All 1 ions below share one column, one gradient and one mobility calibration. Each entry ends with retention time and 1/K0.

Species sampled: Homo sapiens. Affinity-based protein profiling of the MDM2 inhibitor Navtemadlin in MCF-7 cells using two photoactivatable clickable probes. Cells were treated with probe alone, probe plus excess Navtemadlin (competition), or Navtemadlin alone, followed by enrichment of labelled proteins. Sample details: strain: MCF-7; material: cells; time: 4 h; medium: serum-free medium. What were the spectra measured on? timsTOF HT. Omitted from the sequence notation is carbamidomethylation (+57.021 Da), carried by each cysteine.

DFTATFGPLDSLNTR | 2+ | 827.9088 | 20.3 min | 1.064